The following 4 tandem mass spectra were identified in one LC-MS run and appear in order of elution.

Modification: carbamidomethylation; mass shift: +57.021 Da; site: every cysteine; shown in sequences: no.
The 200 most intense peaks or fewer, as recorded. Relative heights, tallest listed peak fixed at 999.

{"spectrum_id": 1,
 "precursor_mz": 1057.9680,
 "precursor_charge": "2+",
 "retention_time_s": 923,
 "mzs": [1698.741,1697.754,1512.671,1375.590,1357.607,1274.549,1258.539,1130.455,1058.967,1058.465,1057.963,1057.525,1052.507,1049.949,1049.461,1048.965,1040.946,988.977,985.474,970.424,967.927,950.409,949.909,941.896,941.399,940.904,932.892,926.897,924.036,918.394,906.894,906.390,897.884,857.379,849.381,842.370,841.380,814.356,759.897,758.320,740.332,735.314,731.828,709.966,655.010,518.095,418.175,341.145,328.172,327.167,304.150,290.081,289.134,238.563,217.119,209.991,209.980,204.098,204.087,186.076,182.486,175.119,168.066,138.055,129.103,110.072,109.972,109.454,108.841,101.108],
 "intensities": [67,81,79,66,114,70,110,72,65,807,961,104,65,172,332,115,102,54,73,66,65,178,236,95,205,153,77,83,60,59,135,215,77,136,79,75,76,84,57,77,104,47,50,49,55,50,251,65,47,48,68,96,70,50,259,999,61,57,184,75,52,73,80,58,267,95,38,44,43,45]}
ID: KCEPNEVKCETHNGQSPT (99%)
Modifications: only the fixed ones
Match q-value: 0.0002
Order taken from the database: K1-C2, P4-E6, N13-G14, P17-T18
Fragment annotation: 1057.963 is p^2, 1058.465 is p^2 13C, 1049.461 is p-NH3^2, 217.119 is y2, 418.175 is b3, 949.909 is b16^2, 906.390 is b15^2, 941.399 is b16-NH3^2, 950.409 is b16^2 13C, 940.904 is b16-H2O^2, 857.379 is b7, 906.894 is b15^2 13C, 1048.965 is p-H2O^2, 1357.607 is y12, 1258.539 is y11, 740.332 is y7, 290.081 is CE internal, 110.072 is immonium H, 941.896 is b16-NH3^2 13C, 1697.754 is y15, 1512.671 is b12, 849.381 is y15^2, 758.320 is b6, 897.884 is b15-NH3^2, 841.380 is y8, 842.370 is b14^2, 985.474 is b8, 1130.455 is y10, 1274.549 is b10, 289.134 is b2, 304.150 is y3, 1375.590 is b11, 970.424 is y9, 1058.967 is p^2 13C2, 341.145 is EPN internal, 735.314 is y13-NH3^2, 101.108 is a1

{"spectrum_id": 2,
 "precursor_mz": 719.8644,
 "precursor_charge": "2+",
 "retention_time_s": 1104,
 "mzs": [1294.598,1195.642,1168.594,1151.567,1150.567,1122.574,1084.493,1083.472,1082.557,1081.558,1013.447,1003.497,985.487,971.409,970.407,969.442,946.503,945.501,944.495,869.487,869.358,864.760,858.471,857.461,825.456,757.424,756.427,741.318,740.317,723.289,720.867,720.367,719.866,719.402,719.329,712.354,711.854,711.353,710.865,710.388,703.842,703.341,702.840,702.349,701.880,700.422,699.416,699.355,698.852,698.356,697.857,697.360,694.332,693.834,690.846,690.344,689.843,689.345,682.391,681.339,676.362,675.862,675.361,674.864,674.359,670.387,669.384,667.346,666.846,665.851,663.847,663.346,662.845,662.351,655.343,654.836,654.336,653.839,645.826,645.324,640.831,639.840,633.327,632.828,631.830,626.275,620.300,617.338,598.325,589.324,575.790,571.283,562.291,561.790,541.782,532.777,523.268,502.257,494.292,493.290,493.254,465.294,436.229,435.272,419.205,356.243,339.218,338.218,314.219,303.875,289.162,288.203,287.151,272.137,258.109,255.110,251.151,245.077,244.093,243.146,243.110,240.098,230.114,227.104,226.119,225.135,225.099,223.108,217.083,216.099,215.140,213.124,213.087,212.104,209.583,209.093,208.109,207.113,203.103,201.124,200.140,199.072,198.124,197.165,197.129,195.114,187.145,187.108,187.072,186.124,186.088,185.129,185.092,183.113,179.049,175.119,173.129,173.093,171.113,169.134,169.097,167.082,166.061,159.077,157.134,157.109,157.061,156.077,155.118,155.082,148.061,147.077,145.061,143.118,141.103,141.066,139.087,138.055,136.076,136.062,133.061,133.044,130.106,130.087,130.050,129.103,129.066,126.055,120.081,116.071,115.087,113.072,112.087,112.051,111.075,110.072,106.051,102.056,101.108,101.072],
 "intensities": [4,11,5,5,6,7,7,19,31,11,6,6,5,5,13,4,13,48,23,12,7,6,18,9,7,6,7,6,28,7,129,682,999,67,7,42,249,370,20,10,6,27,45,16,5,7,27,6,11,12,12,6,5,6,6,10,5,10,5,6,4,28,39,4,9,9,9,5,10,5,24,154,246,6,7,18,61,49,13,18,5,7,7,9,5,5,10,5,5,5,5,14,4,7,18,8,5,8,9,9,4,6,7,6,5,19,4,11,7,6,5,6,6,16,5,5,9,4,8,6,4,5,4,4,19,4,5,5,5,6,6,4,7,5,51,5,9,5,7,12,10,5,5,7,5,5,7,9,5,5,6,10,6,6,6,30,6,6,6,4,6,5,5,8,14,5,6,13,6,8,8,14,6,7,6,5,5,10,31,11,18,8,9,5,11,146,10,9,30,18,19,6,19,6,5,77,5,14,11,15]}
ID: KARLTEGCSFRN (99%)
Modifications: only the fixed ones
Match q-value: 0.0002
Order taken from the database: K1-A2, G7-C8
Fragment annotation: 719.866 is p^2, 720.367 is p^2 13C, 711.353 is p-NH3^2, 711.854 is p-NH3^2 13C, 720.867 is p^2 13C2, 654.336 is b11^2 13C, 653.839 is b11^2, 712.354 is p-NH3^2 13C2, 120.081 is immonium F, 740.317 is y6, 699.416 is b6, 710.865 is p-H2O^2, 112.087 is immonium R-NH3, 356.243 is b3, 133.061 is y1, 645.324 is b11-NH3^2, 654.836 is b11^2 13C2, 272.137 is y2-NH3, 102.056 is immonium E, 645.826 is b11-NH3^2 13C, 970.407 is y8, 101.108 is a1, 200.140 is b2, 620.300 is y10^2, 502.257 is b9^2, 133.044 is immonium C(cam), 869.358 is y7, 723.289 is y6-NH3, 655.343 is b11^2 13C3, 1122.574 is a10, 700.422 is b6 13C, 436.229 is y3, 1150.567 is b10, 1003.497 is b9, 183.113 is b2-NH3, 741.318 is y6 13C, 575.790 is b10^2, 419.205 is y3-NH3, 523.268 is y4, 682.391 is b6-NH3, 985.487 is b9-H2O, 971.409 is y8 13C, 289.162 is y2, 1151.567 is b10 13C, 339.218 is b3-NH3, 493.254 is b9-H2O^2

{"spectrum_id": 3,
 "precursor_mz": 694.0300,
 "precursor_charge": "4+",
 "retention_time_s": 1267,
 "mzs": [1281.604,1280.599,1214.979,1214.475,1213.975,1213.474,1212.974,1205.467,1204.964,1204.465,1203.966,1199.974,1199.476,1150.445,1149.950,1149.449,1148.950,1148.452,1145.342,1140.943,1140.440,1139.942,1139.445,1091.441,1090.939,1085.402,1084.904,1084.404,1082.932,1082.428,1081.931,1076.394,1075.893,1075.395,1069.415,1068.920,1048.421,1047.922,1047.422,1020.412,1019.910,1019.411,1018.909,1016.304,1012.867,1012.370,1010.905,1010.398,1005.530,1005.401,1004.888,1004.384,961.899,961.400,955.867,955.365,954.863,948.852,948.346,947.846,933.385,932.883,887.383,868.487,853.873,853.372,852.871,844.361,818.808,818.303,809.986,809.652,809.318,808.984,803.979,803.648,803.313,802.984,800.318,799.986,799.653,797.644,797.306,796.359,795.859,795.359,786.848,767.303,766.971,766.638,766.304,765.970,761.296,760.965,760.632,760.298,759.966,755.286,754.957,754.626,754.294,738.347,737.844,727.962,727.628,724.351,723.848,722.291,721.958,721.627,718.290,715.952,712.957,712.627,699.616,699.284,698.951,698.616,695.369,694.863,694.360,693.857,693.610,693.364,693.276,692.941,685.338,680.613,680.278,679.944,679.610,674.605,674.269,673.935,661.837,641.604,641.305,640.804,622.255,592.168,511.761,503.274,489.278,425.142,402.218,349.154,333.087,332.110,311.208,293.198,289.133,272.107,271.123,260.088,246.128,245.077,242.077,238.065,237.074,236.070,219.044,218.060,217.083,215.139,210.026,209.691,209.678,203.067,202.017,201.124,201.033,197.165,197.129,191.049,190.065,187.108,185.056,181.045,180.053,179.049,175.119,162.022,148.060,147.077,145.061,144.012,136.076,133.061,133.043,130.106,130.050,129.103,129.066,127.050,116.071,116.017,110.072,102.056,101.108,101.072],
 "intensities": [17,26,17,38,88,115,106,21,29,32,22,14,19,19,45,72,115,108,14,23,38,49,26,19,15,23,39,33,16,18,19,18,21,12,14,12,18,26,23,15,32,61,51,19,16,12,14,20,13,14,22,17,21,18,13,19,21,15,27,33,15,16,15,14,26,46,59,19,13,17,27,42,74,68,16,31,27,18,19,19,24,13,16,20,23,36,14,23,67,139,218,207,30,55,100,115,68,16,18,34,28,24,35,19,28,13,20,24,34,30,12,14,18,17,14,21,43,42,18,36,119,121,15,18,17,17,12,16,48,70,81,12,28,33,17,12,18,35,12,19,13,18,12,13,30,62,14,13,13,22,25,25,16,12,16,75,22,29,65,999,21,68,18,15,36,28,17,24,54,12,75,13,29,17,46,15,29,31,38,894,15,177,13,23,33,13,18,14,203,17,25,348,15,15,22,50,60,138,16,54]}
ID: KCIPRVNHCDGHDDCGDGSDEIGC (99%)
Modifications: only the fixed ones
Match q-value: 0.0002
Order taken from the database: K1-C2, P4-N7, C9-D10, G11-H12
Fragment annotation: 236.070 is y2, 179.049 is y1, 766.304 is b20^3 13C, 765.970 is b20^3, 133.043 is immonium C(cam), 766.638 is b20^3 13C2, 102.056 is immonium E, 1213.474 is b21^2 13C, 1148.950 is b20^2 13C, 1148.452 is b20^2, 1212.974 is b21^2, 1213.975 is b21^2 13C2, 679.610 is b17^3, 245.077 is DE internal, 809.318 is b21^3 13C, 1149.449 is b20^2 13C2, 679.944 is b17^3 13C, 218.060 is y2-H2O, 808.984 is b21^3, 766.971 is b20^3 13C3, 237.074 is y2 13C, 349.154 is y3, 1019.411 is b17^2 13C, 110.072 is immonium H, 852.871 is b14^2, 1018.909 is b17^2, 1139.942 is b20-NH3^2, 680.278 is b17^3 13C2, 853.372 is b14^2 13C, 1149.950 is b20^2 13C3, 698.951 is b18^3 13C, 809.652 is b21^3 13C2, 698.616 is b18^3, 180.053 is y1 13C, 1214.475 is b21^2 13C3, 1140.440 is b20-NH3^2 13C, 795.359 is b13^2, 640.804 is b10^2, 737.844 is b12^2, 145.061 is GS internal, 1019.910 is b17^2 13C2, 1204.465 is b21-H2O^2 13C, 402.218 is b3, 185.056 is SD-H2O internal, 1204.964 is b21-H2O^2 13C2, 727.628 is b19^3, 809.986 is b21^3 13C3, 1280.599 is b10, 853.873 is b14^2 13C2, 1047.922 is b18^2 13C, 1139.445 is b20-H2O^2, 289.133 is b2, 272.107 is b2-NH3, 738.347 is b12^2 13C, 203.067 is SD internal, 795.859 is b13^2 13C, 1047.422 is b18^2, 1140.943 is b20-NH3^2 13C2, 242.077 is DGS-H2O internal, 1203.966 is b21-H2O^2, 961.899 is b16^2 13C, 699.284 is b18^3 13C2, 1205.467 is b21-H2O^2 13C3, 796.359 is b13^2 13C2, 1010.398 is b17-NH3^2, 1081.931 is b19-H2O^2, 727.962 is b19^3 13C, 1091.441 is b19^2 13C, 844.361 is b14-NH3^2, 1048.421 is b18^2 13C2, 217.083 is DE-CO internal, 1082.428 is b19-H2O^2 13C, 503.274 is b8^2, 641.305 is b10^2 13C, 961.400 is b16^2, 1281.604 is b10 13C, 932.883 is b15^2, 271.123 is b2-H2O, 680.613 is b17^3 13C3, 1082.932 is b19-H2O^2 13C2, 101.108 is a1, 933.385 is b15^2 13C, 1090.939 is b19^2, 127.050 is GS-H2O internal, 1020.412 is b17^2 13C3, 1010.905 is b17-NH3^2 13C, 699.616 is b18^3 13C3, 868.487 is b7, 786.848 is b13-NH3^2, 333.087 is CDG internal, 332.110 is SDE internal, 425.142 is DGHD internal, 260.088 is DGS internal, 622.255 is b15^3

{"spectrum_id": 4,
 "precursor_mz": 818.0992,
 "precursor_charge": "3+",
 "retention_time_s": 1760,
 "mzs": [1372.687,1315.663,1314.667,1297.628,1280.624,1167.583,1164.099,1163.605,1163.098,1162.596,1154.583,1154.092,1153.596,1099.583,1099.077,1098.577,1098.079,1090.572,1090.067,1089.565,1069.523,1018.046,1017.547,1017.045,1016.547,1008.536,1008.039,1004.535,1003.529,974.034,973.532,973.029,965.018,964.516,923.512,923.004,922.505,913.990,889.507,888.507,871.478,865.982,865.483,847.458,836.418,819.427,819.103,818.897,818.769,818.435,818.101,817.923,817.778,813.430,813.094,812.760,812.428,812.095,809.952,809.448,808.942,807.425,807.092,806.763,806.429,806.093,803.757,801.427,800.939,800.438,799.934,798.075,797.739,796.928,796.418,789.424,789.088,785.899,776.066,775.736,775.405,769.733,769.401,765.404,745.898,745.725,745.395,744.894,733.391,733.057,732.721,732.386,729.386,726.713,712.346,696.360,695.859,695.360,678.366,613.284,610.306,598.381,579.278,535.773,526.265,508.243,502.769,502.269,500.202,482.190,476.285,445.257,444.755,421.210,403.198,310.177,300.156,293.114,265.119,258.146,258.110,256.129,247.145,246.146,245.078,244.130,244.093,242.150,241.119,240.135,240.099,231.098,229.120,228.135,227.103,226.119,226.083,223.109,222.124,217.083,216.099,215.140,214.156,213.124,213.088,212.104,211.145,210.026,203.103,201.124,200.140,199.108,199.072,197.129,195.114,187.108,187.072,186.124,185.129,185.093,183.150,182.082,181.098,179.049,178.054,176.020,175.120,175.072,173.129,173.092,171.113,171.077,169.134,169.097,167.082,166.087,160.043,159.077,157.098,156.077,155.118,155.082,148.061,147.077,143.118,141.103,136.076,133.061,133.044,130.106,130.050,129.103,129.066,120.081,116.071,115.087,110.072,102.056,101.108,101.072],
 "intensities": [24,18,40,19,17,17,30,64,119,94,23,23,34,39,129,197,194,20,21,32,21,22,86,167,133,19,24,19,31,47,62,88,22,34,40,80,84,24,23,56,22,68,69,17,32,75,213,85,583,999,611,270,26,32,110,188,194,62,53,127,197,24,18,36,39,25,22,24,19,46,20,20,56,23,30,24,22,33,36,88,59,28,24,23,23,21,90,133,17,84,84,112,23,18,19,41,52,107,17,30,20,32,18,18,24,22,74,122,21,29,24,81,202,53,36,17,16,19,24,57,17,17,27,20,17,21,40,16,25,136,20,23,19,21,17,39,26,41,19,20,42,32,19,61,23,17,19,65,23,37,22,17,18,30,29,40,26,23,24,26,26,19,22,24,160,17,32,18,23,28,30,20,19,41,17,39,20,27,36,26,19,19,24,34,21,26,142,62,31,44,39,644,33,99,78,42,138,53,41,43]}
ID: KEYSTNIKVGITDDAANRTRLS (99%)
Modifications: none
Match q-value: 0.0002
Order taken from the database: G10-I11, T12-D13, A15-R18, T19-S22
Fragment annotation: 818.435 is p^3 13C, 129.103 is VG-CO internal, 818.101 is p^3, 818.769 is p^3 13C2, 819.103 is p^3 13C3, 444.755 is y8^2, 1098.577 is y20^2 13C, 808.942 is y15^2, 812.428 is p-NH3^3, 1098.079 is y20^2, 812.760 is p-NH3^3 13C, 1017.045 is y19^2 13C, 136.076 is immonium Y, 240.135 is b2-H2O, 1016.547 is y19^2, 744.894 is y14^2, 1099.077 is y20^2 13C2, 809.448 is y15^2 13C, 502.269 is y9^2, 1163.098 is y21^2 13C, 732.386 is y20^3, 813.094 is p-NH3^3 13C2, 695.360 is y13^2, 1162.596 is y21^2, 745.395 is y14^2 13C, 973.029 is y18^2, 775.736 is y21^3 13C, 1017.547 is y19^2 13C2, 732.721 is y20^3 13C, 922.505 is y17^2, 733.057 is y20^3 13C2, 445.257 is y8^2 13C, 923.004 is y17^2 13C, 502.769 is y9^2 13C, 865.483 is y16^2, 865.982 is y16^2 13C, 1163.605 is y21^2 13C2, 812.095 is p-H2O^3, 973.532 is y18^2 13C, 775.405 is y21^3, 258.146 is b2, 888.507 is y8, 102.056 is immonium E, 421.210 is b3, 809.952 is y15^2 13C2, 695.859 is y13^2 13C, 974.034 is y18^2 13C2, 800.438 is y7-NH3, 130.106 is VG-CO internal 13C, 216.099 is TN internal, 696.360 is y13^2 13C2, 101.108 is a1, 923.512 is y17^2 13C2, 1099.583 is y20^2 13C3, 201.124 is y2-H2O, 776.066 is y21^3 13C2, 157.098 is VG internal, 403.198 is b3-H2O, 964.516 is b8, 1153.596 is y21-H2O^2, 813.430 is p-NH3^3 13C3, 215.140 is IT internal, 836.418 is b7, 1089.565 is y20-NH3^2, 1003.529 is y9, 171.113 is GI internal, 197.129 is IT-H2O internal, 1164.099 is y21^2 13C3, 159.077 is DA-CO internal, 187.072 is DA internal, 241.119 is b2-NH3, 1372.687 is y13-NH3, 913.990 is y17-NH3^2, 476.285 is y4, 1008.039 is y19-NH3^2, 265.119 is EY-CO internal, 1154.092 is y21-H2O^2 13C, 745.898 is y14^2 13C2, 889.507 is y8 13C, 871.478 is y8-NH3, 200.140 is NI-CO internal, 1018.046 is y19^2 13C3, 508.243 is b4, 143.118 is GI-CO internal, 228.135 is NI internal, 1090.067 is y20-NH3^2 13C, 217.083 is TD internal, 799.934 is y15-H2O^2, 1090.572 is y20-NH3^2 13C2, 610.306 is y11^2, 1004.535 is y9 13C, 293.114 is EY internal, 1008.536 is y19-NH3^2 13C, 199.072 is TD-H2O internal, 733.391 is y20^3 13C3, 258.110 is DAA internal

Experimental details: Derived from Macrostomum lignano. Sample conditions: strain: DV1; material: tail tissue; extract: deglycosylated. The peptides come from proteins digested with Lys-N. Spectra from Q Exactive, fragmentation method HCD.